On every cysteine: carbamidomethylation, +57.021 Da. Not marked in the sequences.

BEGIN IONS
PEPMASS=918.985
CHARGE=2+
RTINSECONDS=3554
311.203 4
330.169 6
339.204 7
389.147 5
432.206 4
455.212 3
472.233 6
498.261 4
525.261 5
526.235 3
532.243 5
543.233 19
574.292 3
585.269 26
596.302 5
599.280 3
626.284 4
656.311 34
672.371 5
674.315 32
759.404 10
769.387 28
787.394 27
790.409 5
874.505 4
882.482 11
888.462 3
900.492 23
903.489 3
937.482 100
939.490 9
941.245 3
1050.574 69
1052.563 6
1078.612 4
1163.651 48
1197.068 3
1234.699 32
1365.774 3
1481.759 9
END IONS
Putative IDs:
  AATIDMAIIPMLAGSSFK (90%)
PTMs: none; Chemical formula: C82H137N19O24S2; Theoretical neutral mass: 1835.9525 Da; Backbone bonds with an ion: 7 of 17; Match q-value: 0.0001; Source protein: Elongation factor G (fusA, A0A1M5L9A9); Protein positions: 259-276; Residues whose order the peaks leave open: A1-D5, P10-L12, G14-K18
What each peak is: b4-H2O = 339.204 | b5 = 472.233 | y5 = 525.261 | b6-H2O = 585.269 | y6 = 596.302 | b7-H2O = 656.311 | b7 = 674.315 | a8 = 759.404 | b8-H2O = 769.387 | b8 = 787.394 | b9-H2O = 882.482 | b9 = 900.492 | y9 = 937.482 | y10 = 1050.574 | y11 = 1163.651 | y12 = 1234.699

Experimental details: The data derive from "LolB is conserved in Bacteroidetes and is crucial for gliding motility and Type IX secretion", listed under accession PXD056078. The sample derives from Flavobacterium johnsoniae. Membranes pelleted by ultracentrifugation, inner membrane solubilized with N-lauroylsarcosine; FASP trypsin digestion; nanoElute2 60 min gradient, C18 25 cm column; timsTOF Pro PASEF; PEAKS label-free quantification. The peptides come from proteins digested with trypsin. Spectrometer: timsTOF Pro.